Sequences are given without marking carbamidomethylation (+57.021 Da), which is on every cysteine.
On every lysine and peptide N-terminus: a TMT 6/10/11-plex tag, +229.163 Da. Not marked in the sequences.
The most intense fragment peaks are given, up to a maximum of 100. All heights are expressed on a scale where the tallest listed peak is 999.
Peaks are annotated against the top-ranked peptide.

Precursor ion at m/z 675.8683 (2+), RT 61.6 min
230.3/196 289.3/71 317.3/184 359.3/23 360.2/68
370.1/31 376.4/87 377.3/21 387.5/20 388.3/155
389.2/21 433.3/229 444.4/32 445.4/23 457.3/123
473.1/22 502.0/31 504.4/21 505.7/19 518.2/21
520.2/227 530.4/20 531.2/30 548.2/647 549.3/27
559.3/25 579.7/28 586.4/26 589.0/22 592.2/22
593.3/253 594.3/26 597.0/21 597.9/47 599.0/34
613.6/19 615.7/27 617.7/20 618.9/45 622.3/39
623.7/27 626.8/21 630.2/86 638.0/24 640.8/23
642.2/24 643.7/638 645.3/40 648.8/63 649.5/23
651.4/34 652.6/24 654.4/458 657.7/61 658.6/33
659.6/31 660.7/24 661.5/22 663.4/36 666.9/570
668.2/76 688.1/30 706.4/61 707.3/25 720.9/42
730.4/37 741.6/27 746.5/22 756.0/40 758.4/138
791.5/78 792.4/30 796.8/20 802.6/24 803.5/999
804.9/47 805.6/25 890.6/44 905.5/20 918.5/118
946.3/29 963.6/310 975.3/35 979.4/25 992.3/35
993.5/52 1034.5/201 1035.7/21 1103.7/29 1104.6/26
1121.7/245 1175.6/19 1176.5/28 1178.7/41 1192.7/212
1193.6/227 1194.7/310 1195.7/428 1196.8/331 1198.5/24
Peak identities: a_1+ 289.3, b_1+ 317.3, y_1-NH3+ 359.3, a_2+ 360.2, y_1+ 376.4, y_1+ iso1 377.3, b_2+ 388.3, b_2+ iso1 389.2, y_2+ 433.3, a_3+ 520.2, b_3-H2O+ 530.4, b_3+ 548.2, b_3+ iso1 549.3, y_3+ 593.3, y_3+ iso1 594.3, b_4+ 645.3, prec-H2O++ 666.9, y_4+ 706.4, y_4+ iso1 707.3, b_5+ 758.4, y_5+ 803.5, b_6+ 918.5, y_6+ 963.6, y_7+ 1034.5, y_7+ iso1 1035.7
Leading candidate: SACPLCGK, 99%
PTMs: only the fixed ones
Calculated mass: 1349.7201 Da
Mass error: +1.4 ppm
Matched intensity: 46%
Cleavages seen: 7 of 7
Residues whose order the peaks leave open: none

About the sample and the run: The sample was obtained from Paratrimastix pyriformis. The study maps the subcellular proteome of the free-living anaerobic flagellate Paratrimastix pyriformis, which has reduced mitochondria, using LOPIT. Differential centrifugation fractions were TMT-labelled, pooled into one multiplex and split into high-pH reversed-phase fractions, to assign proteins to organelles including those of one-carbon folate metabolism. Conditions of this sample: material: cells; tmt channels: differential centrifugation subcellular fractions (LOPIT). The digest was prepared with trypsin. MS/MS on Orbitrap Fusion, fragmentation by CID. Expect fragment mass errors of up to 0.5 m/z.